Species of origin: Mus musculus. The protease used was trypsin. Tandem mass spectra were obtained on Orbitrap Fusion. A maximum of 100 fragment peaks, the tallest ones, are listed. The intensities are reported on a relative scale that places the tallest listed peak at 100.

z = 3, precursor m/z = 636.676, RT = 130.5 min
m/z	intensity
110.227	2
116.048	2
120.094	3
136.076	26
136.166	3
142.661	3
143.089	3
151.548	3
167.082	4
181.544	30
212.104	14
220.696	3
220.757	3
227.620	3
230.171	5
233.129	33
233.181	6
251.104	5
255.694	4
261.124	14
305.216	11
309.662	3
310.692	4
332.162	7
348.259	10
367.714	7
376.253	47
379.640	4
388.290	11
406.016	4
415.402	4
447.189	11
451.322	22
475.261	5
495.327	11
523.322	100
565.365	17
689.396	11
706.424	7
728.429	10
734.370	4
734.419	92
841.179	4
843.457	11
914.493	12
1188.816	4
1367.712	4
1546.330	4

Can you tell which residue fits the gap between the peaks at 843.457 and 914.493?
The residue mass of alanine (A) is 71.037, which matches the gap of 71.036.

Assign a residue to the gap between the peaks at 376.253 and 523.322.
The spacing comes out at 147.069. That corresponds to phenylalanine (F), residue mass 147.068.

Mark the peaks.
451.322 y1 +K[+304.2071]
565.365 y2 +N
728.429 y3 +Y
843.457 y4 +D
914.493 y5 +A
376.253 b1 +[+304.2071]-A
523.322 b2 +F
734.419 b4 +PN
348.259 a1
495.327 a2
706.424 a4
212.104 int. PN
233.129 int. PY-CO
261.124 int. PY
332.162 int. PYA
447.189 int. PYAD
136.076 immonium Y
305.216 whole tag

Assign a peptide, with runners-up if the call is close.
[+304.2071]-AFPNPYADYNK[+304.2071] (confident)

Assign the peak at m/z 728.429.
The peak at m/z 728.429 comes from y3, that is, the last 3 residues (YNK), charge 1+.

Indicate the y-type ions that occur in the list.
y1, y2, y3, y4 and y5.

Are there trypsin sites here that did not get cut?
Count: 0.

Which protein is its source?
Glutathione S-transferase LANCL1 (Lancl1, O89112), residues 5 to 15.